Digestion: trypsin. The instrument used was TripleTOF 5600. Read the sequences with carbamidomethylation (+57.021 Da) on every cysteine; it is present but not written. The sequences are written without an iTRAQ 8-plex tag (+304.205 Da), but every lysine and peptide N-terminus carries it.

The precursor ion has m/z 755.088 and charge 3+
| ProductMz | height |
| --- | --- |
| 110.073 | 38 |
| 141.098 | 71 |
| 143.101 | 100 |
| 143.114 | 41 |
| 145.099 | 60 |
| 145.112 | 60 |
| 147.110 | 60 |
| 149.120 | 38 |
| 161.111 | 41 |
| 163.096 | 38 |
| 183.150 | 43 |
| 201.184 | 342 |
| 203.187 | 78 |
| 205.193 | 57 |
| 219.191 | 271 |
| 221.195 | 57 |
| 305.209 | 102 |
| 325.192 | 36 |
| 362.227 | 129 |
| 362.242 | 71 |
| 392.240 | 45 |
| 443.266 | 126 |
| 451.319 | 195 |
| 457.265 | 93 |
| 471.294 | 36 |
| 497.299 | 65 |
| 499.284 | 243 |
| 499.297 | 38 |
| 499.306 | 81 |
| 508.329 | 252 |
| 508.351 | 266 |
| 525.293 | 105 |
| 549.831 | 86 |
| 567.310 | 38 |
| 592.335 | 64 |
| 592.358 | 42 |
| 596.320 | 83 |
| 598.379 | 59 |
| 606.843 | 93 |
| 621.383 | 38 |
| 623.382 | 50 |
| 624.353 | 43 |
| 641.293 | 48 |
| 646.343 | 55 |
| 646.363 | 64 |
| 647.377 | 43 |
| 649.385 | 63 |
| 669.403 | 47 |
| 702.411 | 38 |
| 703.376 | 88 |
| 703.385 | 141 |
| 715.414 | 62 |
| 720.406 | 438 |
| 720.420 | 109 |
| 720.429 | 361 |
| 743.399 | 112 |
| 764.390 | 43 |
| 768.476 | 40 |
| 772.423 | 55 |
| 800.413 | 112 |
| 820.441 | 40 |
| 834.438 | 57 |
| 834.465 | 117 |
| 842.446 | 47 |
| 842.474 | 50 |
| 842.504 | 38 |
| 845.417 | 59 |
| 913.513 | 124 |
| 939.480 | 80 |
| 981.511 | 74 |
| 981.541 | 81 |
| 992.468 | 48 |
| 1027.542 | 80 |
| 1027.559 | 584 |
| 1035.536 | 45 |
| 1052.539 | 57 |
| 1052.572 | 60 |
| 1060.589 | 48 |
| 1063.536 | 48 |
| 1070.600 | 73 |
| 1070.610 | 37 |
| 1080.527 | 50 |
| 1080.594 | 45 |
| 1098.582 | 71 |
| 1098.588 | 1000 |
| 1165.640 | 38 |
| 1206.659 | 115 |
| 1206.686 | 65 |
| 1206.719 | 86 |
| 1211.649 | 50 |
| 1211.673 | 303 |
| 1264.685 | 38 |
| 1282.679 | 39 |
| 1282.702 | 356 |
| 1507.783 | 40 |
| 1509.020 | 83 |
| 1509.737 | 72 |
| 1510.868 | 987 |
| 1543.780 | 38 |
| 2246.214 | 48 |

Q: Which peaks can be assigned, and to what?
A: 110.073: imm(H), 362.227: b1, 451.319: y1, 457.265: b6++, 471.294: a2, 499.297: b2, 646.363: b3, 702.411: y4-H2O, 703.385: b4, 720.420: y4, 772.423: b12++, 834.465: y5, 913.513: b6, 981.541: y6, 1027.559: b7, 1035.536: y7-NH3, 1052.572: y7, 1070.610: a8, 1080.594: b8-H2O, 1098.588: b8, 1165.640: y8, 1211.673: b9, 1282.702: b10

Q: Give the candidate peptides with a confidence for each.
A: GHFGPINALAFNPDGK
Match confidence: 99%
Close rivals: -

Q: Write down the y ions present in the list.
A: y1, y4, y5, y6, y7 and y8.